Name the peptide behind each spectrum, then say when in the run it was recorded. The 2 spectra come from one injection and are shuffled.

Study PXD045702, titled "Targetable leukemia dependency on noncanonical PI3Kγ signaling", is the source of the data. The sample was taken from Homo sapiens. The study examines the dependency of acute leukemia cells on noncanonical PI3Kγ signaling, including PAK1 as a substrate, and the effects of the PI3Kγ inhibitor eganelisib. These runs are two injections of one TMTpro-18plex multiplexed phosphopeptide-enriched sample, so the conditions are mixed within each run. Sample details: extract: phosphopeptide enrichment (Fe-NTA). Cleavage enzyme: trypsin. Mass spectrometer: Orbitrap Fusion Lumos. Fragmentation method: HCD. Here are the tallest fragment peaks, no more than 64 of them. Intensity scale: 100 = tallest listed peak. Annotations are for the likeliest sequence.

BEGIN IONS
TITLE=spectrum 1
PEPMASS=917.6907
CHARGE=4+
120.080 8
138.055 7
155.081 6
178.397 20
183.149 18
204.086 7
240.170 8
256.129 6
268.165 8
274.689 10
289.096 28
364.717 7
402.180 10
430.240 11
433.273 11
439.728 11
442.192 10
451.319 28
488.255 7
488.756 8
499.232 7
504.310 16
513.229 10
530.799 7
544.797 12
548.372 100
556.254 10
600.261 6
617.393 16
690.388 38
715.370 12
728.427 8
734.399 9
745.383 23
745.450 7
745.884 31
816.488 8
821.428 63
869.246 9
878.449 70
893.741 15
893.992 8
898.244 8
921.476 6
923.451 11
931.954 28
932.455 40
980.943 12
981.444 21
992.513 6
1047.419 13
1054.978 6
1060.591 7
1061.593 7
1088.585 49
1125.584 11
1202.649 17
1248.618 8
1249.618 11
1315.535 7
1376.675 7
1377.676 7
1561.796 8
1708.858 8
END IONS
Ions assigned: 451.319 (y1 +K[TMTpro]); 548.372 (y2 +P); 274.689 (y2²⁺); 715.370 (y3 +S[Phospho]); 980.943 (y17²⁺); 433.273 (b1 +[TMTpro]-Q); 504.310 (b2 +A); 690.388 (b3 +W); 821.428 (b4 +M); 878.449 (b5 +G); 1088.585 (b7 +PI); 1248.618 (b8 +C[Carbamidomethyl]); 1376.675 (b9 +Q); 617.393 (y3-H3PO4); 745.450 (y4-H3PO4); 816.488 (y5-H3PO4); 931.954 (y17-H3PO4²⁺); 1060.591 (a7); 155.081 (internal GP); 256.129 (internal PGT); 268.165 (internal GPI); 289.096 (internal C[Carbamidomethyl]Q); 402.180 (internal IC[Carbamidomethyl]Q); 442.192 (internal PGTGE); 499.232 (internal PIC[Carbamidomethyl]Q); 513.229 (internal PGTGEA); 120.080 (immonium F); 932.455 (y17-H3PO4²⁺ iso1); 981.444 (y17²⁺ iso1); 1061.593 (a7 iso1); 1249.618 (b8 iso1); 1377.676 (b9 iso1)
Possible sequences:
* [TMTpro]-QAWMGPIC[Carbamidomethyl]QLAFPGTGEASSGSTDAQS[Phospho]PK[TMTpro], 99%
RT: 121.5 min

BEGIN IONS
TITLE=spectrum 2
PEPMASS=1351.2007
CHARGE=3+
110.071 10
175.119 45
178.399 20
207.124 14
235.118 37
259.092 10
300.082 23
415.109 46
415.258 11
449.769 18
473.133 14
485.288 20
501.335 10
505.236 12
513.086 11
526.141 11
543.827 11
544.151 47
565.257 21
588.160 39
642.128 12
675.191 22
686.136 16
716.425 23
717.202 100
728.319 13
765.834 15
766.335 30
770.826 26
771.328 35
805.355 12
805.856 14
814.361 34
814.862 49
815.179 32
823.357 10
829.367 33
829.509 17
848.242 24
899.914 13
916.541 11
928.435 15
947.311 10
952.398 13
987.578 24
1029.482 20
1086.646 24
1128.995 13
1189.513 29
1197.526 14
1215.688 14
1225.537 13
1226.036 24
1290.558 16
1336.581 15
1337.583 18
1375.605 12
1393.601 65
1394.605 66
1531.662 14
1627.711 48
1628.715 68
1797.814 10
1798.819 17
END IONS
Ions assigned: 175.119 (y1 +R); 565.257 (y5); 728.319 (y6 +Y); 829.367 (y7 +T); 928.435 (y8 +V); 1029.482 (y9 +T); 1189.513 (y10 +C[Carbamidomethyl]); 1336.581 (y11 +F); 1393.601 (y12 +G); 765.834 (y13²⁺ +H); 1627.711 (y14 +P); 814.361 (y14²⁺); 1797.814 (y16 +GL); 1225.537 (y22²⁺); 686.136 (b5); 815.179 (b6 +E); 805.355 (y14-H2O²⁺); 473.133 (b4-H3PO4); 588.160 (b5-H3PO4); 717.202 (b6-H3PO4); 848.242 (b7-H3PO4); 947.311 (b8-H3PO4); 207.124 (internal PH-CO); 235.118 (internal PH); 259.092 (internal EE); 513.086 (internal DS[Phospho]DD); 110.071 (immonium H); 805.856 (y14-H2O²⁺ iso1); 814.862 (y14²⁺ iso1); 1226.036 (y22²⁺ iso1); 1337.583 (y11 iso1); 1394.605 (y12 iso1); 1628.715 (y14 iso1); 1798.819 (y16 iso1)
Possible sequences:
* [Acetyl]-MDS[Phospho]DDEMVEEAVEGHLDDDGLPHGFC[Carbamidomethyl]TVTYSSTDR, 99%
RT: 114.0 min